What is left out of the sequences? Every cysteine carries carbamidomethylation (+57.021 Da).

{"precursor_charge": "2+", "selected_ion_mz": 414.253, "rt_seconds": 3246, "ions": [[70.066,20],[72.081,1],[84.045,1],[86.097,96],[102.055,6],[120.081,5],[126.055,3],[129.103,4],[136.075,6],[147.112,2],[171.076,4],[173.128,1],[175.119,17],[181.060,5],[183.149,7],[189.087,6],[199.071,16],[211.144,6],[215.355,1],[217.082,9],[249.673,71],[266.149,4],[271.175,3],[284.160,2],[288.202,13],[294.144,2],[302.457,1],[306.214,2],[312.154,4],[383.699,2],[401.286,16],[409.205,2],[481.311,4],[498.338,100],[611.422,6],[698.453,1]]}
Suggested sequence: ESLPLLR
Estimated probability: 99%
Other candidates: none found
Elemental formula: C37H66N10O11
Explained intensity: 90%
Bonds covered: 6 of 6
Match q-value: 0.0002
Protein: Uncharacterized protein (A0A7M7TCT7)
Residues: 425-431
Precursor neutral mass: 826.491 Da
Order not fixed by the main ion series: none
Labelled peaks:
imm. P	70.066
imm. E-H2O	84.045
imm. L/I	86.097
a1	102.055
y1	175.119
int(LP-CO)	183.149
a2	189.087
b2-H2O	199.071
int(LP)	211.144
b2	217.082
y4++	249.673
y2-NH3	271.175
y2	288.202
y5++	306.214
b3-H2O	312.154
y3	401.286
b4-H2O	409.205
y4-NH3	481.311
y4	498.338
y5	611.422
y6	698.453

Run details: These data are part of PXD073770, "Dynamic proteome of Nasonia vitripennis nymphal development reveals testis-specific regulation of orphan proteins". Origin (species): Nasonia vitripennis. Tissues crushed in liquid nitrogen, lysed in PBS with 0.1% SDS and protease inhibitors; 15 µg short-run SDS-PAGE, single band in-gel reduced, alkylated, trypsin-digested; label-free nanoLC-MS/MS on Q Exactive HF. The peptides result from digestion with trypsin. Analysis was carried out on Q Exactive HF.